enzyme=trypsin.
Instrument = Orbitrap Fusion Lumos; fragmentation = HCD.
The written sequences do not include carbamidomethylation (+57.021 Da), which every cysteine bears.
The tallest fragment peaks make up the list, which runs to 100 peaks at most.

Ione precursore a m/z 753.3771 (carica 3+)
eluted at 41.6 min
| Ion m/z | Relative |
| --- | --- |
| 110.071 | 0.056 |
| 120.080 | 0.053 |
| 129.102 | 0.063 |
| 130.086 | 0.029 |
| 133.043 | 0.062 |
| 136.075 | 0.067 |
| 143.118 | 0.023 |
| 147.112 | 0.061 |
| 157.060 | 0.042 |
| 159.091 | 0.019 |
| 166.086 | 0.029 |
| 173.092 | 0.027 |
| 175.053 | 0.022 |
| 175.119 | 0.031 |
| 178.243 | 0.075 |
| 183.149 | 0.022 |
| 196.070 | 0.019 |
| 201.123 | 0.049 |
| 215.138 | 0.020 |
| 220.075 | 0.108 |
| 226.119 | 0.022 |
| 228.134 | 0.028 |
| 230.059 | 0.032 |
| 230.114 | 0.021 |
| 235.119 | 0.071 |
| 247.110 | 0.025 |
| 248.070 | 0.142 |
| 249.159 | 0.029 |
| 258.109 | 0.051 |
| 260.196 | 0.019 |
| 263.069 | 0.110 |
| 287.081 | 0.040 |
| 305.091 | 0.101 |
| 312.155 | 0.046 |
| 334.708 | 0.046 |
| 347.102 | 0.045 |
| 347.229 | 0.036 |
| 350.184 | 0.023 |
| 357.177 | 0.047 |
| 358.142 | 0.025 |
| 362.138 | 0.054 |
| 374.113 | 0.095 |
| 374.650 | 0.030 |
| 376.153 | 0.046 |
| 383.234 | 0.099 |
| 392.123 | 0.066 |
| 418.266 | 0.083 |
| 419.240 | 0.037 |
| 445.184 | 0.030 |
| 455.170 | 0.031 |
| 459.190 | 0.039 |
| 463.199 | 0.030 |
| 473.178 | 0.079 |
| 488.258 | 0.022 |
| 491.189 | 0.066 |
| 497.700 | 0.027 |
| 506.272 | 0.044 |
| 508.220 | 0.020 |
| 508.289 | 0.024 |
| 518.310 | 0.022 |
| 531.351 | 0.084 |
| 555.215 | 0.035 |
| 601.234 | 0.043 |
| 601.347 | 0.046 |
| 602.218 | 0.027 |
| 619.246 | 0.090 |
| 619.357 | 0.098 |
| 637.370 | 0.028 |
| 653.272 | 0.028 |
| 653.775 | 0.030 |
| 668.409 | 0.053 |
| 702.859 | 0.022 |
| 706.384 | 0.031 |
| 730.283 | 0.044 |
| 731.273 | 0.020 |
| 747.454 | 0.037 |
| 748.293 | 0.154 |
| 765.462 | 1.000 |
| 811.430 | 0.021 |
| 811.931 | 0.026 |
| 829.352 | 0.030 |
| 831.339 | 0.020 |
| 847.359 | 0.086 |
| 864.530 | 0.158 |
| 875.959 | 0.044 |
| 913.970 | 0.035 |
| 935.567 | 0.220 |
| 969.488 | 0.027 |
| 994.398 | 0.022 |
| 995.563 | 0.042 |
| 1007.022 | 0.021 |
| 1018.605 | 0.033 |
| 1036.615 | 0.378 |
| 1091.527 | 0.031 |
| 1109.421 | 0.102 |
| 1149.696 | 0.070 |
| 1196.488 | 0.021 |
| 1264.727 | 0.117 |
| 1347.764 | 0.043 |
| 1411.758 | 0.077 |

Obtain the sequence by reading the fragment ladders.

Precursor m/z 753.3771, charge 3+, neutral mass 2257.109 Da.

y series, C-terminal residue first, counted from water plus a proton (19.018):
y1 147.112: +128.094 = K
y2 260.196: +113.084 = L/I
y3 347.229: +87.033 = S
y4 418.266: +71.037 = A
y5 531.351: +113.085 = L/I
y6 668.409: +137.058 = H
y7 765.462: +97.053 = P
y8 864.530: +99.068 = V
y9 935.567: +71.037 = A
y10 1036.615: +101.048 = T
y11 1149.696: +113.081 = L/I
y12 1264.727: +115.031 = D
y13 1411.758: +147.031 = M(+15.99)
Step from the final y ion to the whole peptide (MH+): 846.36 = unidentified residues

The b-ion series, read from the N-terminus, with a start of 1.007 (one proton):
b2 248.070: +247.063 = a mass that would fit C(+57.02) + S
b3 305.091: +57.021 = G
b4 392.123: +87.032 = S
b5 491.189: +99.066 = V
b6 619.246: +128.057 = Q
b7 748.293: +129.047 = E
b8 847.359: +99.066 = V
b9 994.398: +147.039 = M(+15.99)
b10 1109.421: +115.023 = D

These singly charged ions give only part of the sequence: [247.063 Da]GSVQEVM[Oxidation]DLTAVPHLASLK. Each L may be isoleucine.

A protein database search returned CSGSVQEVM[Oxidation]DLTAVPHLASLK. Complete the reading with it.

The gap of 247.063 is C[Carbamidomethyl]S, calculated 247.063.
Calculated mass 2257.108 Da; observed 2257.109 Da.

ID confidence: 99%
Ion assignments: 765.462 = y7; 1036.615 = y10; 935.567 = y9; 864.530 = y8; 748.293 = b7; 248.070 = b2; 1264.727 = y12; 263.069 = M[Oxidation]D internal; 220.075 = a2; 1109.421 = b10; 305.091 = b3; 383.234 = y7^2; 619.357 = PHLASL internal; 374.113 = b4-18; 619.246 = b6; 847.359 = b8; 531.351 = y5; 418.266 = y4; 473.178 = b5-18; 1411.758 = y13; 235.119 = PH internal; 1149.696 = y11; 491.189 = b5; 392.123 = b4; 129.102 = y1-18; 133.043 = a1; 147.112 = y1; 110.071 = imm H; 362.138 = VM[Oxidation]D internal; 668.409 = y6; 258.109 = QE internal; 201.123 = y4-17^2; 357.177 = VQE internal; 334.708 = y6^2; 376.153 = EVM[Oxidation] internal; 875.959 = y16-17^2; 506.272 = PHLAS internal; 730.283 = b7-18; 601.234 = b6-18; 1347.764 = y13-64; 287.081 = b3-18; 419.240 = PHLA internal; 747.454 = y7-18; 347.229 = y3; 1018.605 = y10-18; 230.059 = b2-18; 706.384 = y13^2; 829.352 = b8-18; 463.199 = a5; 130.086 = y1-17; 228.134 = VQ internal; 602.218 = b6-17; 173.092 = TA internal; 811.931 = y15-17^2; 247.110 = VM[Oxidation] internal; 358.142 = EVM[Oxidation]-18 internal; 994.398 = b9; 230.114 = QE-28 internal; 811.430 = y15-18^2; 731.273 = b7-17; 215.138 = LT internal; 260.196 = y2